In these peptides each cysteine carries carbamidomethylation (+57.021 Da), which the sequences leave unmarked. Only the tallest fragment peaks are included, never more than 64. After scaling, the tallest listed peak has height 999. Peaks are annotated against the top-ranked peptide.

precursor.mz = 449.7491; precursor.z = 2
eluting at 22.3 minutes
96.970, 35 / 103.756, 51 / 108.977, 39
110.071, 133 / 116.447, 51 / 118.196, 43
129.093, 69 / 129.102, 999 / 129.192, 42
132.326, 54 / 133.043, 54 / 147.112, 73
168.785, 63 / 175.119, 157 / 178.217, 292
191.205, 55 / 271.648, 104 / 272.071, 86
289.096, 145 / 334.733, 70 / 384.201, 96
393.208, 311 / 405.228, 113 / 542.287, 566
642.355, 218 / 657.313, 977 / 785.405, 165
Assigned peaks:
| m/z | ion |
|---|---|
| 175.119 | y1 |
| 405.228 | y3 |
| 542.287 | y4 |
| 271.648 | y4 2+ |
| 657.313 | y5 |
| 785.405 | y6 |
| 393.208 | y6 2+ |
| 384.201 | y6-H2O 2+ |
| 110.071 | imm H |
Peptide call: LKDHMVR [99%]
Modified residues: none
Calculated mass: 897.4855 Da
Matched intensity: 52%
Cleavages seen: 5 of 6
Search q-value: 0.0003

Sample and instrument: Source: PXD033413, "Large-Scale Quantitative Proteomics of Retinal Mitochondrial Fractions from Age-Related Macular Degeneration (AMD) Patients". The analysed material came from Homo sapiens. The sample: material: retinal pigment epithelium, organelle-enriched fraction; clinical group: no AMD (Minnesota Grading System stage 1). Digestion protease: trypsin. Mass spectrometer: Orbitrap Fusion Lumos.